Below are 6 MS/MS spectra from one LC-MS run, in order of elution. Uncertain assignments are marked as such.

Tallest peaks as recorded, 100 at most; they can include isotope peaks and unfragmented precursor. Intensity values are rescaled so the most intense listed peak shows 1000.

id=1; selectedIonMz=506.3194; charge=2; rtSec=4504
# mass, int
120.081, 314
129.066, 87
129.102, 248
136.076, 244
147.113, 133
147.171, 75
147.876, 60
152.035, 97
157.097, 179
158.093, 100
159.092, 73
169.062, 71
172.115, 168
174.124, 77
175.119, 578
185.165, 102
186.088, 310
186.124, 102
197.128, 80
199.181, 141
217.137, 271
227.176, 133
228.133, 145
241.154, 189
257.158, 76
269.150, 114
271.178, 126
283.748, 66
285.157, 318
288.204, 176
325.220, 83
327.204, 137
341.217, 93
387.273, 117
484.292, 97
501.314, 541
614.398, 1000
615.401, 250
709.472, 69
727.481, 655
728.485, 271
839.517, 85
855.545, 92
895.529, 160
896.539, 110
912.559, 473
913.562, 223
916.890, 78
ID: VGQLLNVLR, 0.99
Monoisotopic mass: 1010.6237 Da
Peaks accounted for:
  129.102 a2
  157.097 b2
  158.093 y1-NH3
  175.119 y1
  186.088 int(GQ)
  199.181 int(LL-CO)
  227.176 int(LL)
  228.133 int(LN)
  257.158 a3
  271.178 y2-NH3
  285.157 b3
  288.204 y2
  327.204 int(LNV)
  341.217 int(LLN)
  387.273 y3
  484.292 y4-NH3
  501.314 y4
  614.398 y5
  615.401 y5 iso1
  727.481 y6
  728.485 y6 iso1
  855.545 y7
  895.529 y8-NH3
  896.539 y8-NH3 iso1
  912.559 y8
  913.562 y8 iso1

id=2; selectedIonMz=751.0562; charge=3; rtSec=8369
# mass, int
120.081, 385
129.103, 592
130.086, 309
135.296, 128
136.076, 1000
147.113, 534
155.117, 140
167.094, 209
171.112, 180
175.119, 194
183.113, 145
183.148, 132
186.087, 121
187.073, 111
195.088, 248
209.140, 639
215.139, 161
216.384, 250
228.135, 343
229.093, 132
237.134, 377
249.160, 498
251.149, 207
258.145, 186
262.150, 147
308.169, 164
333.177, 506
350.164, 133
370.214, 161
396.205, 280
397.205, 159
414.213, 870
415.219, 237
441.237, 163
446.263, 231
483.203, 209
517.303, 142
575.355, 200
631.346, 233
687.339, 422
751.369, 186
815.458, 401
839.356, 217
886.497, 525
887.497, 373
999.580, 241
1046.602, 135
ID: YIHVMDLADGHIAALNALGEK, 0.90
Monoisotopic mass: 2250.1467 Da
Peaks accounted for:
  129.103 y1-H2O
  130.086 y1-NH3
  136.076 imm(Y)
  147.113 y1
  167.094 y3^2+
  171.112 int(LG)
  186.087 int(NA)
  187.073 int(AD)
  195.088 int(GH)
  209.140 int(HV-CO)
  228.135 int(LN)
  237.134 int(HV)
  249.160 a2
  251.149 int(IH)
  258.145 y2-H2O
  308.169 int(GHI)
  333.177 y3
  396.205 b3-H2O
  397.205 b3-H2O iso1
  414.213 b3
  415.219 b3 iso1
  446.263 y4
  483.203 int(HVMD)
  517.303 y5
  631.346 y6
  815.458 y8
  886.497 y9
  887.497 y9 iso1
  999.580 y10

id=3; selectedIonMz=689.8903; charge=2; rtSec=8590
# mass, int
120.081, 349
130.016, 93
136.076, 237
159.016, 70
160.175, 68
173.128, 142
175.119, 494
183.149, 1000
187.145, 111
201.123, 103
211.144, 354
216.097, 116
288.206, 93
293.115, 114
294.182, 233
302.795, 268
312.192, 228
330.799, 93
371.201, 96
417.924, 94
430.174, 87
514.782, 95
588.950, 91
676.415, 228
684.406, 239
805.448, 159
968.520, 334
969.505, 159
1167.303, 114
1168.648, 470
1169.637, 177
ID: PITVYELQFIR, 0.99
Monoisotopic mass: 1377.7656 Da
Peaks accounted for:
  120.081 imm(F)
  136.076 imm(Y)
  173.128 int(TV-CO)
  175.119 y1
  183.149 a2
  201.123 int(TV)
  211.144 b2
  288.206 y2
  293.115 int(YE)
  294.182 b3-H2O
  312.192 b3
  676.415 y5
  968.520 y7

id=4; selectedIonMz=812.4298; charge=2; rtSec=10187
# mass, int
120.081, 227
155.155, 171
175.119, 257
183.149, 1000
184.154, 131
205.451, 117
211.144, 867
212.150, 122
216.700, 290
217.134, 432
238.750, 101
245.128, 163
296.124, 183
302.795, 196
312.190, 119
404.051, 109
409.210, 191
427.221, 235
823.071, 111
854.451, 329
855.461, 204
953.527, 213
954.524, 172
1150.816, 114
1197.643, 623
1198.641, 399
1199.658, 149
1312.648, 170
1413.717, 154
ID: [+26.0157]-IATDPFVGNLTFFR, 0.40
Peaks accounted for:
  120.081 imm(F)
  175.119 y1
  183.149 a2
  184.154 a2 iso1
  211.144 b2
  217.134 int(PF-CO)
  245.128 int(PF)
  312.190 b3
  409.210 b4-H2O
  427.221 b4
  854.451 y7
  855.461 y7 iso1
  953.527 y8
  954.524 y8 iso1
  1197.643 y10
  1198.641 y10 iso1
  1413.717 y12

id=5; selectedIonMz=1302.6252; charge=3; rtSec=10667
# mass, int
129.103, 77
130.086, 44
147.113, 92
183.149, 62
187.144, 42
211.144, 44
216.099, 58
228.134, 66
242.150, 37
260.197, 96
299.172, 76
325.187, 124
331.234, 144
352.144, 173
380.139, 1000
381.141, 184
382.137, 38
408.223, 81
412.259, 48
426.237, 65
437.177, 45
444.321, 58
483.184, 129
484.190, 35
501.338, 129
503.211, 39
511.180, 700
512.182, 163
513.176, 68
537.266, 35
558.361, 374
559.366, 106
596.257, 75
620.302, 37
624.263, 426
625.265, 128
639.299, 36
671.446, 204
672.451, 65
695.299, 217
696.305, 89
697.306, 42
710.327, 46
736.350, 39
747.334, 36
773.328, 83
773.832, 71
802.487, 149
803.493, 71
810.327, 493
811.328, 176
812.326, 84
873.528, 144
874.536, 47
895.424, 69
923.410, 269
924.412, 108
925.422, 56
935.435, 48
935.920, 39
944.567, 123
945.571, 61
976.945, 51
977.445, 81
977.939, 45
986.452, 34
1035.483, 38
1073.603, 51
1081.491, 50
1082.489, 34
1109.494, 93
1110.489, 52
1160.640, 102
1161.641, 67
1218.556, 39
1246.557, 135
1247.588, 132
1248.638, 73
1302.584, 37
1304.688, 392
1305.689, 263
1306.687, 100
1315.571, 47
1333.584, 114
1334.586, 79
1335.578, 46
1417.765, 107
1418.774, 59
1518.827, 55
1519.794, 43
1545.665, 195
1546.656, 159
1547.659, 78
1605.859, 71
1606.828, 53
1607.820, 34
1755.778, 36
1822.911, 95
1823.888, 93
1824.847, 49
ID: C[+39.9949]VHMLADLWHSPDPLNTLGC[+57.0215]STIGSSEAAMLGGLALK, 0.70
Peaks accounted for:
  129.103 y1-H2O
  130.086 y1-NH3
  147.113 y1
  183.149 int(PL-CO)
  211.144 int(PL)
  216.099 int(NT)
  228.134 int(LN)
  242.150 int(GLA)
  260.197 y2
  299.172 int(GGLA)
  325.187 int(PLN)
  331.234 y3
  352.144 a3
  380.139 b3
  381.141 b3 iso1
  426.237 int(PLNT)
  437.177 int(HSPD)
  444.321 y4
  483.184 a4
  484.190 a4 iso1
  501.338 y5
  511.180 b4
  512.182 b4 iso1
  537.266 int(PDPLN)
  558.361 y6
  559.366 y6 iso1
  624.263 b5
  625.265 b5 iso1
  671.446 y7
  672.451 y7 iso1
  695.299 b6
  696.305 b6 iso1
  697.306 b6 iso2
  773.328 b13^2+
  773.832 b13^2+ iso1
  802.487 y8
  803.493 y8 iso1
  810.327 b7
  811.328 b7 iso1
  812.326 b7 iso2
  873.528 y9
  874.536 y9 iso1
  923.410 b8
  924.412 b8 iso1
  925.422 b8 iso2
  935.435 b16^2+
  944.567 y10
  945.571 y10 iso1
  976.945 b17-H2O^2+
  977.445 b17-NH3^2+
  977.939 b17-NH3^2+ iso1
  1073.603 y11
  1081.491 a9
  1082.489 a9 iso1
  1109.494 b9
  1110.489 b9 iso1
  1160.640 y12
  1161.641 y12 iso1
  1218.556 a10
  1246.557 b10
  1304.688 y14
  1305.689 y14 iso1
  1306.687 y14 iso2
  1315.571 b11-H2O
  1333.584 b11
  1334.586 b11 iso1
  1335.578 b11 iso2
  1417.765 y15
  1418.774 y15 iso1
  1518.827 y16
  1545.665 b13
  1546.656 b13 iso1
  1547.659 b13 iso2
  1605.859 y17
  1755.778 b15
  1822.911 y19
  1823.888 y35-NH3^2+

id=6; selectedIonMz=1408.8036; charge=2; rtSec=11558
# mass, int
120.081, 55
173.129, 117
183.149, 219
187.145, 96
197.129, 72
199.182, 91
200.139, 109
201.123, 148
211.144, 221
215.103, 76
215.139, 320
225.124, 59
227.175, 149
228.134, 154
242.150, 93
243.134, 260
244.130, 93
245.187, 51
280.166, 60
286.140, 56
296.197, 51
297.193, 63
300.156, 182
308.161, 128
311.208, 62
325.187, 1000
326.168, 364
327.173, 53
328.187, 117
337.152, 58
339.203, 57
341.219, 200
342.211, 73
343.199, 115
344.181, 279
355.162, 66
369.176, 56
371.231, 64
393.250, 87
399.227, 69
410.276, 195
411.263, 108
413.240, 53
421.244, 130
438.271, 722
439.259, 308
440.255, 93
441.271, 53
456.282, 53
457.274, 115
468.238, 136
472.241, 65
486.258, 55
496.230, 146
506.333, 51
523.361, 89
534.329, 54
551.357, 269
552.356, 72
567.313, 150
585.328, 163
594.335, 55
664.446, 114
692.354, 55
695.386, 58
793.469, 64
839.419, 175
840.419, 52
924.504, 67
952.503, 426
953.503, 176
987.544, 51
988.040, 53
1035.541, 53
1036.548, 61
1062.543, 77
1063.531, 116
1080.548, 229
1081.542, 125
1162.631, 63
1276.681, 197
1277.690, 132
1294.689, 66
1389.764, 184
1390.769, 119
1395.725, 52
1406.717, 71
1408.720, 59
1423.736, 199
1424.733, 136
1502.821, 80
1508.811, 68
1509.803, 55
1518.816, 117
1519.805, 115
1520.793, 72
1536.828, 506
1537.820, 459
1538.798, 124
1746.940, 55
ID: ELTLQPFNHPVFIPINLILEGVSLL, 0.90
Monoisotopic mass: 2815.5888 Da
Peaks accounted for:
  120.081 imm(F)
  215.139 a2
  225.124 b2-H2O
  227.175 y2-H2O
  243.134 b2
  244.130 int(GVS)
  245.187 y2
  286.140 int(EGV)
  300.156 int(LEG)
  325.187 int(PIN)
  326.168 b3-H2O
  327.173 b3-H2O iso1
  339.203 int(LQP)
  341.219 int(INL)
  343.199 int(TLQ)
  344.181 b3
  399.227 int(LEGV)
  413.240 int(ILEG)
  438.271 int(IPIN)
  439.259 b4-H2O
  456.282 int(LTLQ)
  457.274 b4
  496.230 int(PFNH)
  551.357 int(PINLI)
  552.356 int(PINLI) iso1
  567.313 b5-H2O
  585.328 b5
  692.354 int(PFNHPV)
  987.544 b17^2+
  988.040 b17^2+ iso1
  1062.543 b9-H2O
  1063.531 b9-NH3
  1080.548 b9
  1081.542 b9 iso1
  1276.681 b11
  1277.690 b11 iso1
  1406.717 b12-NH3
  1423.736 b12
  1424.733 b12 iso1
  1518.816 b13-H2O
  1536.828 b13
  1537.820 b13 iso1
  1746.940 b15

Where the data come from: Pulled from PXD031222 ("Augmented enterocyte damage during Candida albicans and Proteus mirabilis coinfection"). Organisms in this study: Candida albicans and Proteus mirabilis HI4320. Pellets were bead-beaten in SDS lysis buffer; supernatants were concentrated on C4 SPE. Proteins were reduced, alkylated, acetone-precipitated and digested with trypsin/LysC. Nano-LC on a 50 cm C18 column, positive ESI, Q Exactive HF data-dependent Top15 HCD, label-free. Conditions of this sample: strain: HI4320; medium: KBM cell culture medium; treatment: none (unconditioned medium); time: 5 h. Proteins were subjected to digestion with trypsin. The mass spectrometer used for acquisition was Q Exactive HF.